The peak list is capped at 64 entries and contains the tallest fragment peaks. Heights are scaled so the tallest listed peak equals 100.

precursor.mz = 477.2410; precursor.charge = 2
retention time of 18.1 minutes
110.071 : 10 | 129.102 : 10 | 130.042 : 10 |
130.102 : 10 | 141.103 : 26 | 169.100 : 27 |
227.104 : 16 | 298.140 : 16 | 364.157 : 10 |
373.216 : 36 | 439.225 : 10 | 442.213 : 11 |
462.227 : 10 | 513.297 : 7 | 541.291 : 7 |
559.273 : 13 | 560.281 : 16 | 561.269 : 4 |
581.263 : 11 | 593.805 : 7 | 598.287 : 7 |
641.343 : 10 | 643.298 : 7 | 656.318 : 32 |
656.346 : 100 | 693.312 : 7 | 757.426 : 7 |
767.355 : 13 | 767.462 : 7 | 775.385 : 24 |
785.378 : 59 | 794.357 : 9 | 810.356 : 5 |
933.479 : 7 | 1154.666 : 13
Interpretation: APEPADPTR
Confidence: very likely
Other candidates: none
Modified residues: none; Explained intensity: 55%; Bonds covered: 4 of 8; Precursor neutral mass: 952.467 Da; Order not fixed by the main ion series: A1-P2, A5-D6, P7-R9
Fragment annotation: y3 = 373.216, y5 = 559.273, y6 = 656.346, y7 = 785.378, b2 = 169.100, b3 = 298.140, b6 = 581.263, y7-H2O = 767.355, a2 = 141.103, PE internal = 227.104

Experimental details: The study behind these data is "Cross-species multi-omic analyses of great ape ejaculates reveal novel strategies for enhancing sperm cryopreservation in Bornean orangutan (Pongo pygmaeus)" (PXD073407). The study's record names Pan troglodytes and Pongo pygmaeus. Experimental condition: material: sperm cells. Proteins were digested with trypsin. Data were collected on Orbitrap Fusion.